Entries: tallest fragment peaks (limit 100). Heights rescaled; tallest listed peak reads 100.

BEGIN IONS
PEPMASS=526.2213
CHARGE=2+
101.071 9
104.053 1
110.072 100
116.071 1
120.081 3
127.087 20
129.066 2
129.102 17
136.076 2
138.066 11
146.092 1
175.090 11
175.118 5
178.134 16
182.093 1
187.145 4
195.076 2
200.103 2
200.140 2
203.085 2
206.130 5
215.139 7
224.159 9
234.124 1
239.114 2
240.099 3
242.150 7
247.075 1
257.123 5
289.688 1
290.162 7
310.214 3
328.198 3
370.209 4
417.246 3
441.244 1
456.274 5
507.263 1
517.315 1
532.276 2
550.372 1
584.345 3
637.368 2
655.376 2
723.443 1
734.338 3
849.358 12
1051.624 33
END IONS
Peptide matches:
1. AMDSN[Deamidated]DLER (prob. 75%)
2. anything else (prob. 25%)
Measured neutral mass: 1050.428 Da
Assignments:
- 104.05: Imm-M
- 175.09: a2
- 175.12: y1
- 203.09: b2
- 417.25: y3
- 532.28: y4
- 734.34: y6
- 849.36: y7

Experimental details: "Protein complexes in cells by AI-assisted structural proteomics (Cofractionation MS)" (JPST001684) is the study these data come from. Sample source (organism): Bacillus subtilis subsp. subtilis str. 168. The sample: strain: 168. Protein cleavage by trypsin. The instrument was Q Exactive.